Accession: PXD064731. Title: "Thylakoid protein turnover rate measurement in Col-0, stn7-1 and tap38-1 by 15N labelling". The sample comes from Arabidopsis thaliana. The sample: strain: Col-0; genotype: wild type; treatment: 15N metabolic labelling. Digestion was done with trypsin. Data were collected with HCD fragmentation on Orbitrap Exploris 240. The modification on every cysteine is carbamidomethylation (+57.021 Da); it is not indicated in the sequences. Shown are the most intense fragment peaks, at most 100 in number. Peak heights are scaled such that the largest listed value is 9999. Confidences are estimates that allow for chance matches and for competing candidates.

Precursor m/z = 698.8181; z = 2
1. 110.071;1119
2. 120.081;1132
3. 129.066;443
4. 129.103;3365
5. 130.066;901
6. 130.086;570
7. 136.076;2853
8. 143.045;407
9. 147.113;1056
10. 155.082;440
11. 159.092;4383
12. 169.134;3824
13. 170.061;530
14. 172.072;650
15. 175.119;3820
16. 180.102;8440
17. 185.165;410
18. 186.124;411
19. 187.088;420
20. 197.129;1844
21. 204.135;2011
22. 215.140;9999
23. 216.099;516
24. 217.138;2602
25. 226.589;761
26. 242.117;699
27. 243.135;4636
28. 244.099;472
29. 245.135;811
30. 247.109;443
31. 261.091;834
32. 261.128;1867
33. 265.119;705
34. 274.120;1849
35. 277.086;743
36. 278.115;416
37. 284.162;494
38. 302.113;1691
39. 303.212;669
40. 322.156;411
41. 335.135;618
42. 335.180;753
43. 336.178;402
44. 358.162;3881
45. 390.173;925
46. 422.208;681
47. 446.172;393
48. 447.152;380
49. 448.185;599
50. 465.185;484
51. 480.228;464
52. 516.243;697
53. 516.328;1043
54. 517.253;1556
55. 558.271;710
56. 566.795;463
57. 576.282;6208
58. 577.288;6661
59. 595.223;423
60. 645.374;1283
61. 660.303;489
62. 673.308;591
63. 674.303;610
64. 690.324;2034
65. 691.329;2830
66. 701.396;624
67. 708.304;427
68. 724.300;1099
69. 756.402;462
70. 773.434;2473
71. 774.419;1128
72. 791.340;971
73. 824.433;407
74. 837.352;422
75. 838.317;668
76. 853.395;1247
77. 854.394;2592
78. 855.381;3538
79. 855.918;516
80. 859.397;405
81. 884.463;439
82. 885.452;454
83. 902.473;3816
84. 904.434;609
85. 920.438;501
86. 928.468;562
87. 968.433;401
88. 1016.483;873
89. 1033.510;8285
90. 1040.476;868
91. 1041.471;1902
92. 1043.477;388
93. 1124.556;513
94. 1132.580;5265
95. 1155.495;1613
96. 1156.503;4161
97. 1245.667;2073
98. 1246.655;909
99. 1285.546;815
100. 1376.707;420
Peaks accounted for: y1 147.113; y2 204.135; y4 422.208; y6 576.282; y7 690.324; y8 853.395; b2 243.135; b3 358.162; y1-H2O 129.103; y1-NH3 130.086; y2-H2O 186.124; y6-H2O 558.271; a2 215.140; internal PGS 242.117; imm Y 136.076; imm W 159.092
Call: LQ(deam)DWYNPGSMGK
Match probability: 99%
Next best: none
PTMs: deamidation on Q2; Elemental formula: C62H89N15O20S; Intensity explained: 29%; Bond coverage: 8 of 11; Protein's organism: Arabidopsis thaliana; Observed mass: 1395.622 Da